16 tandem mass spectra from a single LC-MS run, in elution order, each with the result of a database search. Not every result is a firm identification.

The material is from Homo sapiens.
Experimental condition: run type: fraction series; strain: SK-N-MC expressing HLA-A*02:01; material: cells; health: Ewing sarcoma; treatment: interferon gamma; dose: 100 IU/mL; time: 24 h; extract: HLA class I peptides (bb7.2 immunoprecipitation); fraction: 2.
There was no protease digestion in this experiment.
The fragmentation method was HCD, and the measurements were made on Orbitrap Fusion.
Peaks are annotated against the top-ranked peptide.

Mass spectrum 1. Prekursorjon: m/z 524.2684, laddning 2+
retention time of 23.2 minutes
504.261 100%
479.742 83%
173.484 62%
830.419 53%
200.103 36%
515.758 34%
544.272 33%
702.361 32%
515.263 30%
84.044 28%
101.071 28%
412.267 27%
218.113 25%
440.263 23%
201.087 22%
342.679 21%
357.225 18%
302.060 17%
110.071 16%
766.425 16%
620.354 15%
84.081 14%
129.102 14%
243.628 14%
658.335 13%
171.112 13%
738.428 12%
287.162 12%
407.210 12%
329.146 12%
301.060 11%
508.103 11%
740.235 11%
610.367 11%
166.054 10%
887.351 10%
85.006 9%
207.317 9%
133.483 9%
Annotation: 218.113 [y2] | 544.272 [y5] | 357.225 [b3] | 504.261 [b4] | 702.361 [b6] | 830.419 [b7] | 479.742 [b8^2] | 200.103 [y2-H2O] | 201.087 [y2-NH3] | 329.146 [y3-NH3] | 440.263 [b4-CH4SO] | 243.628 [b4-H2O^2] | 342.679 [b6-H2O^2] | 766.425 [b7-CH4SO] | 515.263 [precursor-H2O^2] | 515.758 [precursor-NH3^2] | 84.044 [Q-NH3 immonium] | 101.071 [Q immonium]
Assignment: RLSM(+15.99)PTQQA [probable, 90%]
Formula: C42H74N14O15S; Theoretical neutral mass: 1046.5179 Da; Bonds covered: 5 of 8; Source protein: ETS-related transcription factor Elf-2 (ELF2, Q15723); Stretches of unproven order: R1-S3, P5-T6

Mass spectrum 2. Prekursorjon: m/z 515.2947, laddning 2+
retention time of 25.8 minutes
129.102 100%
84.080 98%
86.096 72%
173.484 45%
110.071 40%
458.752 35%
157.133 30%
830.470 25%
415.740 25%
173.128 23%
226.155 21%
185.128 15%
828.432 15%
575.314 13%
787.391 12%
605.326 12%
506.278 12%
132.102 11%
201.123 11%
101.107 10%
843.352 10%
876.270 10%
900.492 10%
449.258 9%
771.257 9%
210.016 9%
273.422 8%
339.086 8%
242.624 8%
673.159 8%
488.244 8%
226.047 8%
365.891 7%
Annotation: no ion series assigned
Assignment: no reliable match

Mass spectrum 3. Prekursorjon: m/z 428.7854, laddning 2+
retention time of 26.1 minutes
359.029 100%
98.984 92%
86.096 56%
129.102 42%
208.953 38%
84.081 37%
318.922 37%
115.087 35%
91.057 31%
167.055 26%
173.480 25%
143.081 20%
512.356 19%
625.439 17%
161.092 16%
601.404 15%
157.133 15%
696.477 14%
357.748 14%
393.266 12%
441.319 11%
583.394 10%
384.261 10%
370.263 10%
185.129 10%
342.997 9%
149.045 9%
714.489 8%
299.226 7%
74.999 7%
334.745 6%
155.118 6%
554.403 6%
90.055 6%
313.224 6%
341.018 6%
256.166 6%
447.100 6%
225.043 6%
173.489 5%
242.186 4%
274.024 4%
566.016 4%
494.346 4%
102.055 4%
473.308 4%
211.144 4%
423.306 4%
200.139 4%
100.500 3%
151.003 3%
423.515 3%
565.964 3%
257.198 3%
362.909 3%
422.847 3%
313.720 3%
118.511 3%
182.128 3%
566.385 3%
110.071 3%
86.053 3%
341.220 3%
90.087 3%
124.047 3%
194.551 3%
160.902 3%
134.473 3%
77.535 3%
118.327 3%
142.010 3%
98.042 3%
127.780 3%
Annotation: 90.055 [y1] | 161.092 [y2] | 473.308 [y5] | 601.404 [y6] | 714.489 [y7] | 357.748 [y7^2] | 393.266 [y8^2] | 143.081 [b2] | 256.166 [b3] | 384.261 [b4] | 512.356 [b5] | 583.394 [b6] | 696.477 [b7] | 494.346 [b5-H2O] | 115.087 [a2] | 313.224 [int(ALK)] | 441.319 [int(ALKK)] | 84.081 [K-NH3 immonium] | 86.096 [L/I immonium]
Assignment: AALKKALAA [secure, 99%]
Formula: C39H73N11O10; Theoretical neutral mass: 855.5542 Da; Bonds covered: 8 of 8; Stretches of unproven order: none

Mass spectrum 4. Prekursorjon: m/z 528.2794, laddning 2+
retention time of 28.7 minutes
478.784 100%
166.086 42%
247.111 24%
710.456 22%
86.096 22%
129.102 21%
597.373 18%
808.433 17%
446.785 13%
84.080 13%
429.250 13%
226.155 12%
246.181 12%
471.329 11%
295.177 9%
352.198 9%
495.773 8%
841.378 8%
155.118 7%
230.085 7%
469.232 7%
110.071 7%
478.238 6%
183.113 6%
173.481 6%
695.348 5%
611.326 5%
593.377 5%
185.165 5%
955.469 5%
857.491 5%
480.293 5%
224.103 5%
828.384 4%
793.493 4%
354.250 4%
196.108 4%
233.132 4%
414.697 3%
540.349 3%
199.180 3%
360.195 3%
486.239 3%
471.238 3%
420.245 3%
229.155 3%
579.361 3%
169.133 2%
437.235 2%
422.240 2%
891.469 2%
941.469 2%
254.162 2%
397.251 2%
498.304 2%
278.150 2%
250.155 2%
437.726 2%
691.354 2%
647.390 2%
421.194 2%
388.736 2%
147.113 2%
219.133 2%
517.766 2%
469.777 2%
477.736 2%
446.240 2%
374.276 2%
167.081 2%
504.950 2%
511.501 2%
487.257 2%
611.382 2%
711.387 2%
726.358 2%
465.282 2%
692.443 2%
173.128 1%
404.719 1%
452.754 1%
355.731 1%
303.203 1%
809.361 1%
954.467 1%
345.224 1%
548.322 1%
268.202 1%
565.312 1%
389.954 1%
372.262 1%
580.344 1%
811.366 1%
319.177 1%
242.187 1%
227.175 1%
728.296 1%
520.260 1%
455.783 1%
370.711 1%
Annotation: no ion series assigned
Assignment: unidentified

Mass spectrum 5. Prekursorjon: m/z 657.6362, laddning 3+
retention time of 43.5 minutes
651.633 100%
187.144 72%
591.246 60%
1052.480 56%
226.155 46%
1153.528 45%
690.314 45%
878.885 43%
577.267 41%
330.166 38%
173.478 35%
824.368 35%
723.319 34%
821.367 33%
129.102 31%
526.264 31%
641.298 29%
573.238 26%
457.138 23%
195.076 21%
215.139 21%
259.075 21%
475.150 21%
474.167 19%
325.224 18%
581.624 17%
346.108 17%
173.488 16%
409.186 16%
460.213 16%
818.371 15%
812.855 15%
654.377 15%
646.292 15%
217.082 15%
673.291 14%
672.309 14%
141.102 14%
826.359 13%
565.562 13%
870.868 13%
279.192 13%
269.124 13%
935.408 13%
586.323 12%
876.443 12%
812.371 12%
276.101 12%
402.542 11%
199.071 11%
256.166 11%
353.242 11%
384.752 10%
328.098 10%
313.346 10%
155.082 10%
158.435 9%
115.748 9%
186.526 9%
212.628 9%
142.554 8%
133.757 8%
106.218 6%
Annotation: no ion series assigned
Assignment: unidentified

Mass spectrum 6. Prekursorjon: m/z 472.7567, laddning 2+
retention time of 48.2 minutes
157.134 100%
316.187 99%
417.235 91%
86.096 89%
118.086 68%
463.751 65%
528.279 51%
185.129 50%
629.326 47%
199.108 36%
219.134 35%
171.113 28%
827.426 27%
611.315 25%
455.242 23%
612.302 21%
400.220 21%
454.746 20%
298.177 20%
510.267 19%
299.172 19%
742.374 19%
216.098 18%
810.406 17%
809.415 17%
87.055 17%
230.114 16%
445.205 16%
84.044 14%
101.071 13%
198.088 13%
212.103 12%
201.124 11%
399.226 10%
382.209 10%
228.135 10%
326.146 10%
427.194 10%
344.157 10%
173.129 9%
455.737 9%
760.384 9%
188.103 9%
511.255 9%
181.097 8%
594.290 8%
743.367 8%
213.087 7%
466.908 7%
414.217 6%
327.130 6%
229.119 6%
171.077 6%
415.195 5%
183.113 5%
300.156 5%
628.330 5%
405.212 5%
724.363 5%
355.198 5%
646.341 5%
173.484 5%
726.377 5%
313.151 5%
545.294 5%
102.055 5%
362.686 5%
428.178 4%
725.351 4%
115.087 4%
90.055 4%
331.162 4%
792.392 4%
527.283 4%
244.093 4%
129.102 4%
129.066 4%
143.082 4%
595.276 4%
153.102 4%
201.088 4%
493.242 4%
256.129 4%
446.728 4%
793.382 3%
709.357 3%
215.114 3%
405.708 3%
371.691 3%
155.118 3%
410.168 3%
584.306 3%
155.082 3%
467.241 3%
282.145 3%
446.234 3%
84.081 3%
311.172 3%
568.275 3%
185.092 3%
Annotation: 118.086 [y1] | 417.235 [y4] | 545.294 [y5] | 646.341 [y6] | 760.384 [y7] | 185.129 [b2] | 299.172 [b3] | 400.220 [b4] | 528.279 [b5] | 827.426 [b8] | 171.113 [y2-H2O] | 399.226 [y4-H2O] | 527.283 [y5-H2O] | 628.330 [y6-H2O] | 742.374 [y7-H2O] | 282.145 [b3-NH3] | 382.209 [b4-H2O] | 510.267 [b5-H2O] | 511.255 [b5-NH3] | 809.415 [b8-H2O] | 810.406 [b8-NH3] | 157.134 [a2] | 463.751 [precursor-H2O^2] | 188.103 [int(NT-CO)] | 198.088 [int(NT-H2O)] | 201.124 [int(EV-CO)] | 212.103 [int(TQ-H2O)] | 216.098 [int(NT)] | 228.135 [int(IN)] | 229.119 [int(EV)] | 230.114 [int(TQ)] | 300.156 [int(EVA)] | 326.146 [int(NTQ-H2O)] | 344.157 [int(NTQ)] | 84.044 [E-H2O immonium] | 86.096 [L/I immonium] | 87.055 [N immonium] | 101.071 [Q immonium] | 102.055 [E immonium]
Assignment: AINTQEVAV [probable, 85%]
Formula: C40H69N11O15; Theoretical neutral mass: 943.4975 Da; Bonds covered: 5 of 8; Source protein: Huntingtin-interacting protein 1 (HIP1, O00291); Stretches of unproven order: A1-I2, E6-A8

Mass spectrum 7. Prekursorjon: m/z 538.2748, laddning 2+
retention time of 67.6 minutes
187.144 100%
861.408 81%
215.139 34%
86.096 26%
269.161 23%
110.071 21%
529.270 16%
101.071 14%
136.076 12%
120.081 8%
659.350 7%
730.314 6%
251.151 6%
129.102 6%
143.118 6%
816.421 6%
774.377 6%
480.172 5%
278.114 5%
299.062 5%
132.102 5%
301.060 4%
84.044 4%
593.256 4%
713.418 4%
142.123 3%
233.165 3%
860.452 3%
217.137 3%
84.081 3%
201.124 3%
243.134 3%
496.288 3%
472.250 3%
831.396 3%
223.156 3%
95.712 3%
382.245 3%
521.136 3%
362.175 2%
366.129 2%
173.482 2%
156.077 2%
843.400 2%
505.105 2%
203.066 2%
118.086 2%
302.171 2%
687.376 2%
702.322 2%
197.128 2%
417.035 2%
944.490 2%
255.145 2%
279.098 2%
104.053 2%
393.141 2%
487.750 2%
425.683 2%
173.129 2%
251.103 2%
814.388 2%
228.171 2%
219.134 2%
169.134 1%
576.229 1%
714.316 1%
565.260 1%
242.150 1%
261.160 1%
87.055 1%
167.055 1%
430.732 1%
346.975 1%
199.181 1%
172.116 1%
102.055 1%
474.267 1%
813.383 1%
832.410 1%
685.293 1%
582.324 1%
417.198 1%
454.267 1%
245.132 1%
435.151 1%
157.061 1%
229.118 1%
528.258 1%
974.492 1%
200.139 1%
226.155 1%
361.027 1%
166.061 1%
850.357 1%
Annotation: no ion series assigned
Assignment: no peptide assigned

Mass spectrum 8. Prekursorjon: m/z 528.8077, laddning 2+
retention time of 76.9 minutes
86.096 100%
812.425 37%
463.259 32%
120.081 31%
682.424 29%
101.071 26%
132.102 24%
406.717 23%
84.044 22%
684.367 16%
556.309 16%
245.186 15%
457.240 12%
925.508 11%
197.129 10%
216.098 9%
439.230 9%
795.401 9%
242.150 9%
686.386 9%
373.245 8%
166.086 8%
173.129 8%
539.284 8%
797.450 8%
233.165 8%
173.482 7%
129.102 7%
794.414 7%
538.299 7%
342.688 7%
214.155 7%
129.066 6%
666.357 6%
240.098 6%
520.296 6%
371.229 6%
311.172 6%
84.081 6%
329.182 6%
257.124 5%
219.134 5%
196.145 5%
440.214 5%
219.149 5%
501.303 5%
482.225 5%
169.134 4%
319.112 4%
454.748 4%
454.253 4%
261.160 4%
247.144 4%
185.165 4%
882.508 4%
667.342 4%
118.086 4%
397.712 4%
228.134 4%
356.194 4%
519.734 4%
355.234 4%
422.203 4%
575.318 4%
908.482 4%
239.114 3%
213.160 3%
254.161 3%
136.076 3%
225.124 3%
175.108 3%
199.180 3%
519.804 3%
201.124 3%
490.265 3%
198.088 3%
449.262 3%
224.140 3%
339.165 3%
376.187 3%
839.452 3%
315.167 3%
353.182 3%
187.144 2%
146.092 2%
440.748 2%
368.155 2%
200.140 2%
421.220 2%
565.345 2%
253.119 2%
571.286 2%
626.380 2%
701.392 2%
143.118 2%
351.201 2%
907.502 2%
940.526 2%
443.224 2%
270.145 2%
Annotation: 132.102 [y1] | 245.186 [y2] | 373.245 [y3] | 501.303 [y4] | 242.150 [b2] | 329.182 [b3] | 457.240 [b4] | 556.309 [b5] | 684.367 [b6] | 812.425 [b7] | 925.508 [b8] | 355.234 [y3-H2O] | 797.450 [y7-H2O] | 224.140 [b2-H2O] | 225.124 [b2-NH3] | 311.172 [b3-H2O] | 439.230 [b4-H2O] | 440.214 [b4-NH3] | 538.299 [b5-H2O] | 539.284 [b5-NH3] | 666.357 [b6-H2O] | 667.342 [b6-NH3] | 794.414 [b7-H2O] | 795.401 [b7-NH3] | 907.502 [b8-H2O] | 908.482 [b8-NH3] | 101.071 [a1] | 214.155 [a2] | 519.804 [precursor-H2O^2] | 520.296 [precursor-NH3^2] | 173.129 [int(LS-CO)] | 198.088 [int(SQ-H2O)] | 200.140 [int(QV-CO)] | 201.124 [int(LS)] | 216.098 [int(SQ)] | 228.134 [int(QV)] | 257.124 [int(QQ)] | 315.167 [int(SQV)] | 356.194 [int(QVQ)] | 443.224 [int(SQVQ)] | 84.044 [Q-NH3 immonium] | 86.096 [L/I immonium]
Assignment: QLSQVQQLI [secure, 99%]
Formula: C46H81N13O15; Theoretical neutral mass: 1055.5975 Da; Bonds covered: 7 of 8; Source protein: Keratin, type I cytoskeletal 12 (KRT12, Q99456); Stretches of unproven order: Q1-L2

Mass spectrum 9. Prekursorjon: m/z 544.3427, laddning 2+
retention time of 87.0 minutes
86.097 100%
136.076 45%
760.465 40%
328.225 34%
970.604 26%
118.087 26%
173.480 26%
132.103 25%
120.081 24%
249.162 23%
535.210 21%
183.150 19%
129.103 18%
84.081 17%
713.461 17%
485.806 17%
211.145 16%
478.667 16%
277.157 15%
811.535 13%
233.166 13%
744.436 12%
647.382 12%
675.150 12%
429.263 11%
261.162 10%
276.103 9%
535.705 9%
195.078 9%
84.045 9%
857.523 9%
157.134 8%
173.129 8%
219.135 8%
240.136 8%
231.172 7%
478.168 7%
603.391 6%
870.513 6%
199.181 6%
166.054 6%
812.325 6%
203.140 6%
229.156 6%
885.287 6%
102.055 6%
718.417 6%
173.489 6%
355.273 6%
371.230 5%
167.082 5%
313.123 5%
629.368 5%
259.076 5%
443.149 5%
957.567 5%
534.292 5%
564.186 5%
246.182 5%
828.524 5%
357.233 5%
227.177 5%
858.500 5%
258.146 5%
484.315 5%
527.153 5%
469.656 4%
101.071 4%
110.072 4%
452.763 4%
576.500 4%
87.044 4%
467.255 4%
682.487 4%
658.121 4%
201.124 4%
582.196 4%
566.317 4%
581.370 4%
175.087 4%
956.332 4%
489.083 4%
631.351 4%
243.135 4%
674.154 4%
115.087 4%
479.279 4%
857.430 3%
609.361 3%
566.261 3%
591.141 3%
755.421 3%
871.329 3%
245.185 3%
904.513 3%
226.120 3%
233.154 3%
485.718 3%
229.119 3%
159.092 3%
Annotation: 118.087 [y1] | 231.172 [y2] | 328.225 [y3] | 682.487 [y6] | 811.535 [y7] | 277.157 [b2] | 534.292 [b4] | 647.382 [b5] | 760.465 [b6] | 857.523 [b7] | 429.263 [b7^2] | 970.604 [b8] | 485.806 [b8^2] | 629.368 [b5-H2O] | 249.162 [a2] | 183.150 [int(IP-CO)] | 199.181 [int(II-CO)] | 211.145 [int(IP)] | 227.177 [int(II)] | 240.136 [int(EK-H2O)] | 243.135 [int(LE)] | 258.146 [int(EK)] | 355.273 [int(KII)] | 371.230 [int(LEK)] | 484.315 [int(LEKI)] | 84.045 [E-H2O immonium] | 84.081 [K-NH3 immonium] | 86.097 [L/I immonium] | 102.055 [E immonium] | 136.076 [Y immonium]
Assignment: YLEKIIPLV [probable, 95%]
Formula: C54H90N10O13; Theoretical neutral mass: 1086.6689 Da; Bonds covered: 7 of 8; Source protein: Cullin-associated NEDD8-dissociated protein 1 (CAND1, Q86VP6); Stretches of unproven order: Y1-L2

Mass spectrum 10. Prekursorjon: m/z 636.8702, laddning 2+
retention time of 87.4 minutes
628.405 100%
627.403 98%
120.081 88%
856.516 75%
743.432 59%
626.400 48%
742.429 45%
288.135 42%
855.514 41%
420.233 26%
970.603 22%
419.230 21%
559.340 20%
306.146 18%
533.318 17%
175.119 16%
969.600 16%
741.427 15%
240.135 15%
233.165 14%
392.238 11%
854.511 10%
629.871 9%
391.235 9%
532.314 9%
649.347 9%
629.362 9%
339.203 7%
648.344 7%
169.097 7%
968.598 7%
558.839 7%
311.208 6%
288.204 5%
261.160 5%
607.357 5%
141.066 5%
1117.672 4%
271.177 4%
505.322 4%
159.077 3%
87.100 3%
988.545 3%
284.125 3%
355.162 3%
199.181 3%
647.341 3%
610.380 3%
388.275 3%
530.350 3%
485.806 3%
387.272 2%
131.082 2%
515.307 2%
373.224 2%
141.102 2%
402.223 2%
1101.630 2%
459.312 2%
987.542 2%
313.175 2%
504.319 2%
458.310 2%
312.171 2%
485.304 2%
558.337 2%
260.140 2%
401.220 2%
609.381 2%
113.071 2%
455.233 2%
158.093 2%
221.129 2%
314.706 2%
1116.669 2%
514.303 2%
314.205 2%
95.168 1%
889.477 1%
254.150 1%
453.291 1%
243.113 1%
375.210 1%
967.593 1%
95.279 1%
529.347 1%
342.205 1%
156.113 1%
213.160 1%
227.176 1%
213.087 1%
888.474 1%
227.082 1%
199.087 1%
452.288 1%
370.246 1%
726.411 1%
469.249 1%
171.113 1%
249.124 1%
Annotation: no ion series assigned
Assignment: unassigned

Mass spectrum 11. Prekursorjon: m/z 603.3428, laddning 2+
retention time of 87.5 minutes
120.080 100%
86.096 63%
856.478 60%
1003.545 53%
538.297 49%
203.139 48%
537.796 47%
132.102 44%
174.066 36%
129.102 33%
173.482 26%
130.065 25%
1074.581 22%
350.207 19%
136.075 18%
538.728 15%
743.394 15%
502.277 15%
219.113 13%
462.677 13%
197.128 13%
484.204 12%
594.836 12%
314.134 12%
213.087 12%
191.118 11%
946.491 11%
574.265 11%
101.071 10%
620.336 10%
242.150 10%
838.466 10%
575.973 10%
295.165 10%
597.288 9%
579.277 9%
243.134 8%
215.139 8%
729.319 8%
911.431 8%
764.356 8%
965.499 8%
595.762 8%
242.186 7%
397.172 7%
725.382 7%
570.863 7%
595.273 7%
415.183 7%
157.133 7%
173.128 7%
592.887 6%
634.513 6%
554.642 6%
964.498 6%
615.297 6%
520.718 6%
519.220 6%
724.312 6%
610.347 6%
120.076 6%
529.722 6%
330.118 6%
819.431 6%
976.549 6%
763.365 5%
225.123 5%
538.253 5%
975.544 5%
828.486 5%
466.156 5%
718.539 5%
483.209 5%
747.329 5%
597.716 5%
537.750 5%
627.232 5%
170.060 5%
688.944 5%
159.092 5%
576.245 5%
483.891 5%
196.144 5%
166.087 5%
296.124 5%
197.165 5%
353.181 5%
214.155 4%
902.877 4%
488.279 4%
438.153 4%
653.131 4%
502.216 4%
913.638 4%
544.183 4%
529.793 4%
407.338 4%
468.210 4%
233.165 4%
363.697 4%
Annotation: 132.102 [y1] | 203.139 [y2] | 350.207 [y3] | 964.498 [y9] | 242.186 [b2] | 743.394 [b7] | 856.478 [b8] | 1003.545 [b9] | 502.277 [b9^2] | 1074.581 [b10] | 537.796 [b10^2] | 946.491 [y9-H2O] | 725.382 [b7-H2O] | 838.466 [b8-H2O] | 828.486 [a8] | 975.544 [a9] | 191.118 [int(FA-CO)] | 213.087 [int(PD)] | 219.113 [int(FA)] | 296.124 [int(PDT-H2O)] | 314.134 [int(PDT)] | 415.183 [int(PDTT)] | 502.216 [int(PDTTS)] | 615.297 [int(PDTTSI)] | 86.096 [L/I immonium] | 120.080 [F immonium] | 538.297 [b10^2 iso1] | 976.549 [a9 iso1]
Assignment: KLPDTTSIFAL [probable, 95%]
Formula: C56H92N12O17; Theoretical neutral mass: 1204.6703 Da; Bonds covered: 5 of 10; Source protein: Cyclin-dependent kinase 16 (CDK16, Q00536); Stretches of unproven order: K1-L2, P3-S7

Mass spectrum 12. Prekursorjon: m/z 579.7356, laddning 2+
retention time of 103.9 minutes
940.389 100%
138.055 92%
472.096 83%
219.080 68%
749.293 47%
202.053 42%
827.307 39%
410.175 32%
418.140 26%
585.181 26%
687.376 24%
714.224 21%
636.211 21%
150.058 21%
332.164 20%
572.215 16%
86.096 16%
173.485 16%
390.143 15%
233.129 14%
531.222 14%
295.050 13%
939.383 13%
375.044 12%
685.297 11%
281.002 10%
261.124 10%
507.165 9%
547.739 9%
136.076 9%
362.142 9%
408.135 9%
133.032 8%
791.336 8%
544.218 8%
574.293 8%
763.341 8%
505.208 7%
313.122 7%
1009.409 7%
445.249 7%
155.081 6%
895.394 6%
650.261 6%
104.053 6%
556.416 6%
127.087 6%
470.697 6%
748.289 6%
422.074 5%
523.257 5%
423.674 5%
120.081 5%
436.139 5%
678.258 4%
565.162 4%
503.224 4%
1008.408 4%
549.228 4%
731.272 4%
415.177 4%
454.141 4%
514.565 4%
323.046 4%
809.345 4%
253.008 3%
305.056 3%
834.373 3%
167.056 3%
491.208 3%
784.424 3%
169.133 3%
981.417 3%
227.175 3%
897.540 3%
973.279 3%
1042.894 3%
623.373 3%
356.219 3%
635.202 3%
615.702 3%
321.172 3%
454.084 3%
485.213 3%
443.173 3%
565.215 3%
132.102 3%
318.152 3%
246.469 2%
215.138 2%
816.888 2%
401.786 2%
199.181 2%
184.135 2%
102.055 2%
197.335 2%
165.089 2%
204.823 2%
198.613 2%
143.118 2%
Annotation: no ion series assigned
Assignment: unknown

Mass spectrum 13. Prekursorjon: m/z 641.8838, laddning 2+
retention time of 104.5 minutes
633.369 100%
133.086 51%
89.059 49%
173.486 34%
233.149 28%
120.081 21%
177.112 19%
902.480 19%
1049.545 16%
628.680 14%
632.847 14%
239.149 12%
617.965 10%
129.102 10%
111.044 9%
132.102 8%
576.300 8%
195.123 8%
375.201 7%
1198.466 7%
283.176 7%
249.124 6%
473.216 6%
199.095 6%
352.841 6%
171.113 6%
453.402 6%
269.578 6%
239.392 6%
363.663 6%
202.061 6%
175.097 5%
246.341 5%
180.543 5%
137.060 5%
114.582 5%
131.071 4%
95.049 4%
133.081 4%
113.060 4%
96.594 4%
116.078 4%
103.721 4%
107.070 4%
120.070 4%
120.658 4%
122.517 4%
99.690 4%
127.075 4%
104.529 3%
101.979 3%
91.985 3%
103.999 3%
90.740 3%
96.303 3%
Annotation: no ion series assigned
Assignment: no reliable match

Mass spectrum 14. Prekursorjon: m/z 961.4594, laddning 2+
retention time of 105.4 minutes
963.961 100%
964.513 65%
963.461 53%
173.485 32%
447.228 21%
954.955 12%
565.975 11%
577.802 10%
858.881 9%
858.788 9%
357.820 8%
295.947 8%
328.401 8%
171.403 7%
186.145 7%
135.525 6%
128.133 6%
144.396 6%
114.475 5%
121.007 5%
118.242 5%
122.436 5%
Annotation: no ion series assigned
Assignment: unidentified

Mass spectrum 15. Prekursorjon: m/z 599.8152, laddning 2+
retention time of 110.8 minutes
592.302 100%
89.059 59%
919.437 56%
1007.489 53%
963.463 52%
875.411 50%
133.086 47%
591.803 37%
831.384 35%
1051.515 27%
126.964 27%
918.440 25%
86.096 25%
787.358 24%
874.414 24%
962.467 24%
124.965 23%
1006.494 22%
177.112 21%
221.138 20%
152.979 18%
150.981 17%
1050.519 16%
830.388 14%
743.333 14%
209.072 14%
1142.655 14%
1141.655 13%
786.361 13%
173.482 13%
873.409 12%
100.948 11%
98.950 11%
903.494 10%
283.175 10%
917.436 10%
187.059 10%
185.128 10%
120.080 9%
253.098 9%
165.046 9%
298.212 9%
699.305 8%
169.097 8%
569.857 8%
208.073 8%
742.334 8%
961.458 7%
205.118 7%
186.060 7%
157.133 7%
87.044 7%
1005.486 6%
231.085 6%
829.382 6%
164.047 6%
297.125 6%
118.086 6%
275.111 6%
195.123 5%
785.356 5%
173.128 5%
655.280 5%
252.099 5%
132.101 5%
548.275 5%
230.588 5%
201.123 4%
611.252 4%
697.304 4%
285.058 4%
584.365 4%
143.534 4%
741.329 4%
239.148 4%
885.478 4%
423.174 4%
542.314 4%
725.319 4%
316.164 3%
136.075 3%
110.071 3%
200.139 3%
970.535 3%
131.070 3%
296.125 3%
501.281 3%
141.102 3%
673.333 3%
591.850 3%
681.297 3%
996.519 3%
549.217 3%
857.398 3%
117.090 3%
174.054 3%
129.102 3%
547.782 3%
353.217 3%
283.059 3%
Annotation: no ion series assigned
Assignment: none found

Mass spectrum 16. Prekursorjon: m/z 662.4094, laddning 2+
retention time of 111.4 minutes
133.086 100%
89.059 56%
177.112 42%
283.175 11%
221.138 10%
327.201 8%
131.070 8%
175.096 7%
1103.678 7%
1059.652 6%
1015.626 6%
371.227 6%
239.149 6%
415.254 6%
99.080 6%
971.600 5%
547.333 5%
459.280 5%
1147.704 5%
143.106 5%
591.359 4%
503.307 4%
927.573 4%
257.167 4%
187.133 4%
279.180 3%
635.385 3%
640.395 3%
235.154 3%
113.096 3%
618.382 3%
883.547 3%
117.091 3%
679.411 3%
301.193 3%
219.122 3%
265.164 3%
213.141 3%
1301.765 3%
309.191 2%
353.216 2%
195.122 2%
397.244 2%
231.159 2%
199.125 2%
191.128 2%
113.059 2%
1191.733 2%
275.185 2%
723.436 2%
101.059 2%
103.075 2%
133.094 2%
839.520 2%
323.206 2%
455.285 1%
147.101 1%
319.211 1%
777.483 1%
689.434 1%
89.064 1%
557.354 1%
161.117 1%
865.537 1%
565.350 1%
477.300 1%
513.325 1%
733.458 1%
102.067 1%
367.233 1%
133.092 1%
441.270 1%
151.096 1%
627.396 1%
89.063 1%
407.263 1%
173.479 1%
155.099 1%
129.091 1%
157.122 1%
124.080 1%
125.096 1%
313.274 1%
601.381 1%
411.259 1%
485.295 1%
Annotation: no ion series assigned
Assignment: not identified